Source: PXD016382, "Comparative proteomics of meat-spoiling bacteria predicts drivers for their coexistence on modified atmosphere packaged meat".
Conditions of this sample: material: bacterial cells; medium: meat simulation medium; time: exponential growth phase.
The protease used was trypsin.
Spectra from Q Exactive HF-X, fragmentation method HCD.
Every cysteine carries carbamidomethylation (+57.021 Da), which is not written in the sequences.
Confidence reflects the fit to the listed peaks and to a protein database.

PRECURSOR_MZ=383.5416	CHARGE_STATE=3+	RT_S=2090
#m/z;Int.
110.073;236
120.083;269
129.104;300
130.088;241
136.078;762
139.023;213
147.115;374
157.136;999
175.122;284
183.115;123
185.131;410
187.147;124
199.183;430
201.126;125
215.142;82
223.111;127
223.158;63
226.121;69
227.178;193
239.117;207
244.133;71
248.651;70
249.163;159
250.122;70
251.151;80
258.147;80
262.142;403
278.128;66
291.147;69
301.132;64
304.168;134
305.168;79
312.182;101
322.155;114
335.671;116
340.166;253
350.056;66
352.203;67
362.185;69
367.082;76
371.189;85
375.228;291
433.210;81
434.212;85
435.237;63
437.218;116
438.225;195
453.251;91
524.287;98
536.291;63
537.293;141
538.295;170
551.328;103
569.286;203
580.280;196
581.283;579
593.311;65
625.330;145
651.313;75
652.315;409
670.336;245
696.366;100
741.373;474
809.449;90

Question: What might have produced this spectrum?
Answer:
* TTHIASYLDK (0.99)

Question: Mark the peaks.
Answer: imm H (110.07), y1-18 (129.10), y1-17 (130.09), imm Y (136.08), y1 (147.12), y2-18 (244.13), y2 (262.14), b3-18 (322.16), b3 (340.17), int THI (352.20), y3 (375.23), b4-18 (435.24), b4 (453.25), b5 (524.29), y4 (538.30), b6-18 (593.31), y5 (625.33), y6 (696.37), y7 (809.45)

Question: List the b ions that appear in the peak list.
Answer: b3, b4 and b5.